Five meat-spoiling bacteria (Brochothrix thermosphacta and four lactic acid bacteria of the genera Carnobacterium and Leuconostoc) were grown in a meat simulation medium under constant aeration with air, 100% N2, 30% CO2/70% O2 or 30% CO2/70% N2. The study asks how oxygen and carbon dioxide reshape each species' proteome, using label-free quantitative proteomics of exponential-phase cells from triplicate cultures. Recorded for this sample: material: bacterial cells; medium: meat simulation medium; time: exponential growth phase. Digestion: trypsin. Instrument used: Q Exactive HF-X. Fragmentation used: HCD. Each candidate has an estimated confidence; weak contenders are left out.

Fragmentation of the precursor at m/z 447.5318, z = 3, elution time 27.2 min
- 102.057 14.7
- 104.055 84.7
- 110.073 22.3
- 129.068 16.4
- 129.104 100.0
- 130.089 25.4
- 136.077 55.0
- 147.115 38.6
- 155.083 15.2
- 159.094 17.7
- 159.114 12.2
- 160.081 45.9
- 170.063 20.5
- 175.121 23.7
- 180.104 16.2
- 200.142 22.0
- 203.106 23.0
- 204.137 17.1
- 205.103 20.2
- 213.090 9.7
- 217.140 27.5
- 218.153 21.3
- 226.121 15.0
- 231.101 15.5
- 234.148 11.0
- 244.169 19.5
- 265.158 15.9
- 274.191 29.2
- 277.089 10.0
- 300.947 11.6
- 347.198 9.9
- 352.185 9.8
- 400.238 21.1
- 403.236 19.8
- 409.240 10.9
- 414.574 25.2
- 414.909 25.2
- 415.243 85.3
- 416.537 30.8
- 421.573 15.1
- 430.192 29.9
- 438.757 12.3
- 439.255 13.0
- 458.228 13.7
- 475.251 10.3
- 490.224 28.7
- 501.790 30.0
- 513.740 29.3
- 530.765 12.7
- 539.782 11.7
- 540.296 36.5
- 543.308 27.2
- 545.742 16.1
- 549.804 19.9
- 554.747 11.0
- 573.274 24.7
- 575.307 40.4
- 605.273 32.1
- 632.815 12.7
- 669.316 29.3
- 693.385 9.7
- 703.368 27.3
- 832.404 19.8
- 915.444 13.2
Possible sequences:
1. MTEM[Oxidation]EYHEVR 0.99
PTMs: oxidation on M4; Monoisotopic mass: 1339.5537 Da; Error: +14.8 ppm; Explained intensity: 33%; Bonds covered: 9 of 9; Protein match: Endonuclease MutS2 (mutS2, A0AAW9JPK1); Species: Carnobacterium maltaromaticum; Precursor neutral mass: 1339.574 Da; Order not fixed by the main ion series: none
Explained peaks: immonium M = 104.06, immonium Y = 136.08, y4 = 540.30, y9^2 = 605.27, y2 = 274.19, y7^2 = 490.22, y5 = 703.37, y9-CH4SO^2 = 573.27, y1 = 175.12, immonium H = 110.07, a2 = 205.10, y3 = 403.24, y6 = 832.40, y8-H2O^2 = 545.74, immonium E = 102.06, y7-CH4SO^2 = 458.23, y7-CH4SO = 915.44, y8^2 = 554.75, y5^2 = 352.19